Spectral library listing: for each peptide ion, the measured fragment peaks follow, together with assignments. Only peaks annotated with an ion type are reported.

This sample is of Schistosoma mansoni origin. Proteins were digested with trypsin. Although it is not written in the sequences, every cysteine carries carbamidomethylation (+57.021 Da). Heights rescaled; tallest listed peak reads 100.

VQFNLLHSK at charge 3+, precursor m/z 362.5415
84.0448 (10) Q-NH3 immonium | 84.0812 (49) K-NH3 immonium | 86.0971 (100) L/I immonium | 87.0556 (5) N immonium | 101.0714 (7) Q immonium |
110.0714 (49) H immonium | 120.0810 (88) F immonium | 129.1024 (24) y1-H2O | 130.0863 (10) y1-NH3 | 147.1126 (9) y1 |
200.1390 (5) a2 | 211.1074 (10) b2-NH3 | 216.1340 (4) y2-H2O | 223.1560 (3) int(LH-CO) | 225.0981 (10) int(HS) |
228.1344 (11) b2 | 234.1241 (5) int(FN-CO) | 234.1444 (18) y2 | 251.1503 (13) int(LH) | 262.1184 (10) int(FN) |
338.1819 (4) int(LHS) | 353.1935 (13) y3-H2O | 364.2347 (5) int(LLH) | 371.2031 (28) y3 | 484.2870 (20) y4 |
597.3714 (17) y5 | 694.3898 (3) y6-NH3 | 711.4138 (15) y6
Assignment confidence: 0.99

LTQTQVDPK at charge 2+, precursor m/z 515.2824
72.0815 (3) V immonium | 74.0607 (3) T immonium | 84.0447 (10) Q-NH3 immonium | 84.0811 (27) K-NH3 immonium | 86.0970 (67) L/I immonium |
101.0713 (21) Q immonium | 101.1078 (5) K immonium | 129.1022 (41) y1-H2O | 130.0862 (2) y1-NH3 | 147.1126 (15) y1 |
187.1444 (22) a2 | 197.1286 (5) b2-H2O | 212.1028 (4) int(TQ-H2O) | 215.1388 (11) b2 | 226.1554 (14) y2-H2O |
230.1135 (21) int(TQ) | 244.1652 (100) y2 | 325.1876 (3) b3-H2O | 329.1817 (3) int(TQV) | 343.1602 (3) int(QVD) |
359.1941 (4) y3 | 444.2097 (4) int(TQVD) | 458.2601 (5) y4 | 586.3188 (4) y5 | 687.3660 (32) y6 |
798.3933 (6) y7-NH3
Assignment confidence: 0.99

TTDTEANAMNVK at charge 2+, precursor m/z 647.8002
102.0555 (47) E immonium | 129.1024 (59) y1-H2O | 130.0864 (100) y1-NH3 | 147.1134 (18) y1 | 175.1078 (54) a2 |
185.0921 (31) b2-H2O | 203.1030 (48) b2 | 246.1823 (9) y2 | 300.1190 (40) b3-H2O | 317.1273 (8) int(NAM) |
360.2249 (20) y3 | 491.2642 (37) y4 | 562.3054 (13) y5 | 676.3400 (16) y6 | 747.3821 (40) y7 |
876.4197 (61) y8 | 1092.4985 (58) y10
Assignment confidence: 0.99